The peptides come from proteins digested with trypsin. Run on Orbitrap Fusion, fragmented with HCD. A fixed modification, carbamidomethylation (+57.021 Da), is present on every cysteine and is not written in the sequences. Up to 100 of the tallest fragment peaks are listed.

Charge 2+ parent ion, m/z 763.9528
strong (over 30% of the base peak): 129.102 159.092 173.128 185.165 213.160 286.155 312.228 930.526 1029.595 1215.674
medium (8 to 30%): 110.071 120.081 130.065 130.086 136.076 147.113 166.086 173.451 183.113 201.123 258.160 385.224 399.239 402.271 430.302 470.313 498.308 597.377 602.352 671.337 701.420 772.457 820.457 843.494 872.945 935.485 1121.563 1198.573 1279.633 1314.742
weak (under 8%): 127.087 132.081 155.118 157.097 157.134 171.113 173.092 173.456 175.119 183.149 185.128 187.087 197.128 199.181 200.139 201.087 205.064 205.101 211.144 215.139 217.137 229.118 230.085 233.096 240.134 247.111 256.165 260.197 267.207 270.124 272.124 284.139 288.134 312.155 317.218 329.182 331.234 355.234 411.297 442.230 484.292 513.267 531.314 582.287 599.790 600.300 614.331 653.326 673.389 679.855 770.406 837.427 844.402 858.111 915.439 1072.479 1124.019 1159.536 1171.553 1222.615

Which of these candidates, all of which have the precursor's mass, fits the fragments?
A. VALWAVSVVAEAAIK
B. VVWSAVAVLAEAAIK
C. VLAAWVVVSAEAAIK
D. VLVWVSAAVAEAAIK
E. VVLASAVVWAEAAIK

It's D: VLVWVSAAVAEAAIK.

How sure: near certain
Peak labels: 930.526 y10 | 213.160 b2 | 159.092 immonium W | 1029.595 y11 | 1215.674 y12 | 185.165 a2 | 286.155 VW internal | 312.228 b3 | 129.102 y1-H2O | 498.308 b4 | 258.160 VW-CO internal | 843.494 y9 | 772.457 y8 | 147.113 y1 | 602.352 y6 | 701.420 y7 | 385.224 VWV internal | 399.239 LVW internal | 470.313 a4 | 402.271 y4 | 1314.742 y13 | 597.377 b5 | 130.086 y1-NH3 | 260.197 y2 | 157.134 AI-CO internal | 531.314 y5 | 256.165 AAI internal | 201.087 AE internal | 185.128 AI internal | 173.092 AE-CO internal | 331.234 y3 | 272.124 AEA internal | 329.182 VSAA internal | 171.113 AV internal